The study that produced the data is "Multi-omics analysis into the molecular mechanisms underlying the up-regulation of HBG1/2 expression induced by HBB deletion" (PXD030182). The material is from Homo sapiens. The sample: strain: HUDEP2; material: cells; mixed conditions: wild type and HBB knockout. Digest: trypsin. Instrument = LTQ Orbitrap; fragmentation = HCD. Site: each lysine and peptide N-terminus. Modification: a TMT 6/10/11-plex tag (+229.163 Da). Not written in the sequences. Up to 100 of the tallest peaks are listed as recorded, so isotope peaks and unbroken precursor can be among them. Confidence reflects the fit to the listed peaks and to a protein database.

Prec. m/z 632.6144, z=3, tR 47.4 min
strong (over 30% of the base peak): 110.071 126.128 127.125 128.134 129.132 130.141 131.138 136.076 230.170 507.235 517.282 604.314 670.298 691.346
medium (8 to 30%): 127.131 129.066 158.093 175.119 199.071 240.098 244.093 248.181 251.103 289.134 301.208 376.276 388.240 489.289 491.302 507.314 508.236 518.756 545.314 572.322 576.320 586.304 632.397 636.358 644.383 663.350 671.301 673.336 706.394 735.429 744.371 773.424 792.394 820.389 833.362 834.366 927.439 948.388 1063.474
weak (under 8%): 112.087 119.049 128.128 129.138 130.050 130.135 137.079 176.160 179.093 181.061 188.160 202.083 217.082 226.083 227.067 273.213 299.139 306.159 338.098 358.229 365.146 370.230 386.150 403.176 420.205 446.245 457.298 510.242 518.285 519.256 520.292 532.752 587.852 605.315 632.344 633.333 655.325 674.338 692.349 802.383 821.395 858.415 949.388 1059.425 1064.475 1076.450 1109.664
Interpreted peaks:
ion	m/z
Imm-R-NH3	112.087
tag reporter	126.128
tag reporter	127.125
tag reporter	127.131
tag reporter	128.128
tag reporter	128.134
tag reporter	129.132
tag reporter	129.138
tag reporter	130.135
tag reporter	130.141
tag reporter	131.138
Imm-Y	136.076
Imm-Y isotope	137.079
y1-NH3	158.093
y1	175.119
int SE-H2O	199.071
int SN	202.083
int SE	217.082
intact tag	230.170
int QD	244.093
int YS	251.103
a1	273.213
y2-NH3	289.134
b1	301.208
y2	306.159
int YSN	365.146
b2-H2O	370.230
b2	388.240
y3-NH3	403.176
y3	420.205
a3	489.289
y4	507.235
y4 isotope	508.236
b3	517.282
b3 isotope	518.285
a4	576.320
b4-H2O	586.304
b4	604.314
b4 isotope	605.315
a5	663.350
y5	670.298
y5 isotope	671.301
b5-H2O	673.336
b5-H2O isotope	674.338
b5	691.346
b5 isotope	692.349
a6	792.394
b6-H2O	802.383
b6	820.389
b6 isotope	821.395
y6	833.362
y6 isotope	834.366
y7	948.388
y7 isotope	949.388
y8-NH3	1059.425
b8	1063.474
b8 isotope	1064.475
y8	1076.450
Best hit: ASESSEQDYYSNMR [99%]
Modifications: only the fixed ones
Calculated mass: 1894.8206 Da
Intensity explained: 76%
Backbone bonds with an ion: 13 of 13
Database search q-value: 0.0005
Species: Homo sapiens
Measured neutral mass: 1894.821 Da
Order taken from the database: none